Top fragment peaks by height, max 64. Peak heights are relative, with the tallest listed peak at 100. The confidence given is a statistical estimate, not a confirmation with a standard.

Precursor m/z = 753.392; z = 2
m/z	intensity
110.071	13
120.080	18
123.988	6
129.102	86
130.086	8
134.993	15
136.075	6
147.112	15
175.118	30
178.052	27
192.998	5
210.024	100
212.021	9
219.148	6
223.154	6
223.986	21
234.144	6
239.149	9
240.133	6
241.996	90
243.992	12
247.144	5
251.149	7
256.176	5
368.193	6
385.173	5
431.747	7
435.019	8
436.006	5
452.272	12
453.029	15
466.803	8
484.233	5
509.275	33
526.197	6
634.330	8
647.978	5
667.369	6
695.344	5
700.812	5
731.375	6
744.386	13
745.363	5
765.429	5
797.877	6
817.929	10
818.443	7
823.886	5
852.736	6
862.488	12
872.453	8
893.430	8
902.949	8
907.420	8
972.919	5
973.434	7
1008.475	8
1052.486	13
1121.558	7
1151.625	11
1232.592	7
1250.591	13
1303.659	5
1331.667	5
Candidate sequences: {"VRELTGSELC(+57.02)SVR": "99%"}
Chemical formula: C61H108N20O22S; Intensity explained: 17%; Cleavages seen: 7 of 12; Protein's organism: Mus musculus; Measured neutral mass: 1504.769 Da; Stretches of unproven order: V1-R2, G6-E8, L9-S11
Identified fragments: 175.118 is y1 +R, 634.330 is y5, 907.420 is y8 +GSE, 1008.475 is y9 +T, 1121.558 is y10 +L, 1250.591 is y11 +E, 256.176 is b2 +VR, 872.453 is b8, 1232.592 is b11 +LC(+57.02)S, 1331.667 is b12 +V, 745.363 is y6-H2O, 695.344 is y12-NH3++, 239.149 is b2-NH3, 368.193 is b3-NH3, 1303.659 is a12, 744.386 is prec-H2O++

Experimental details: Sampled organism(s): Mus musculus. Mass spectrometer used: Q Exactive Plus.